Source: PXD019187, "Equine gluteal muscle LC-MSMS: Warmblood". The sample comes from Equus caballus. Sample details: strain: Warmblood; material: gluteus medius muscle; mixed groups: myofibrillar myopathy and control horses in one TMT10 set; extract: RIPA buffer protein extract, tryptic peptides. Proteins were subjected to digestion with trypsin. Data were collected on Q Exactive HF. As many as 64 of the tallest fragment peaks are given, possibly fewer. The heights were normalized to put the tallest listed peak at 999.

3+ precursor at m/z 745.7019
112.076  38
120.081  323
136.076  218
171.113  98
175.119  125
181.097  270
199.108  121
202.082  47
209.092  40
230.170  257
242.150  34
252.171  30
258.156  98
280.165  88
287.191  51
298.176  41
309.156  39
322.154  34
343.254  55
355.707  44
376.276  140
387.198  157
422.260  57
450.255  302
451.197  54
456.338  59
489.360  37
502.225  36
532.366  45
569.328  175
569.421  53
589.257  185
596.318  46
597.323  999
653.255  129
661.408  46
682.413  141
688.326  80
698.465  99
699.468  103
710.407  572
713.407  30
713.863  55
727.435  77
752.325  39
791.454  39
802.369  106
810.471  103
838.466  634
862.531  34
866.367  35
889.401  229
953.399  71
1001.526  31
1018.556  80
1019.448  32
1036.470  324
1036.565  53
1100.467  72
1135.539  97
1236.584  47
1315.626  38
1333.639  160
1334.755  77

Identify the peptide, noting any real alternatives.
#1 [TMT6plex]-GYFIQPTVFSNVSDEM[Oxidation]R - confident

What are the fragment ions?
120.081 (immonium F); 136.076 (immonium Y); 171.113 (int PT-CO); 175.119 (y1); 181.097 (int PT-H2O); 199.108 (int PT); 202.082 (int SN); 230.170 (tag ion); 242.150 (int IQ); 258.156 (y2-CH4SO); 280.165 (int PTV-H2O); 287.191 (b1); 298.176 (int PTV); 322.154 (y2); 387.198 (y3-CH4SO); 422.260 (a2); 450.255 (b2); 451.197 (y3); 502.225 (y4-CH4SO); 569.328 (a3); 589.257 (y5-CH4SO); 597.323 (b3); 653.255 (y5); 682.413 (a4); 688.326 (y6-CH4SO); 710.407 (b4); 752.325 (y6); 802.369 (y7-CH4SO); 810.471 (a5); 838.466 (b5); 866.367 (y7); 889.401 (y8-CH4SO); 953.399 (y8); 1018.556 (b7-H2O); 1036.470 (y9-CH4SO); 1036.565 (b7); 1100.467 (y9); 1135.539 (y10-CH4SO); 1236.584 (y11-CH4SO); 1333.639 (y12-CH4SO)